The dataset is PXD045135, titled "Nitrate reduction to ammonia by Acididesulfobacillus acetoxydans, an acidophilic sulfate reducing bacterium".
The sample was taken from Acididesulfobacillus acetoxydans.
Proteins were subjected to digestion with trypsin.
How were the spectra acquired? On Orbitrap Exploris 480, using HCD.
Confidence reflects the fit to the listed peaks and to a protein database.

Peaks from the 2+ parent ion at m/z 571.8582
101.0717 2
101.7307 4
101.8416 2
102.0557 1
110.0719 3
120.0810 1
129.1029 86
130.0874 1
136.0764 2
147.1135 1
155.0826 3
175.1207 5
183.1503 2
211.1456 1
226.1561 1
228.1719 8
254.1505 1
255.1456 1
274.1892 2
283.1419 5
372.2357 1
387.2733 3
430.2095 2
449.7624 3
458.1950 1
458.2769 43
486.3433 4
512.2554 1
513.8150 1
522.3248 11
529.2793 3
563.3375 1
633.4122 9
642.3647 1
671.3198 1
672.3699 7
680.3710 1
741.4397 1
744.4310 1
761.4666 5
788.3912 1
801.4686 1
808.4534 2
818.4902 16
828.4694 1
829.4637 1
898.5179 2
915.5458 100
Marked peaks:
- 101.0717: immonium Q
- 120.0810: immonium F
- 155.0826: int(PG)
- 175.1207: y1
- 211.1456: b2-NH3
- 226.1561: int(KP)
- 228.1719: b2
- 274.1892: y2
- 283.1419: int(PGQ)
- 387.2733: y3
- 430.2095: int(PGQF)
- 449.7624: y8-NH3++
- 458.2769: y8++
- 486.3433: y4
- 513.8150: y9-NH3++
- 522.3248: y9++
- 529.2793: int(PGQFV)
- 633.4122: y5
- 642.3647: int(PGQFVI)
- 761.4666: y6
- 801.4686: y7-NH3
- 818.4902: y7
- 898.5179: y8-NH3
- 915.5458: y8
Peptide candidates:
  VKPGQFVIVR 0.99
PTMs: none
Calculated monoisotopic mass: 1141.6972 Da
Explained intensity: 65%
Backbone bonds with an ion: 9 of 9
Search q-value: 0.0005
Organism: Acididesulfobacillus acetoxydans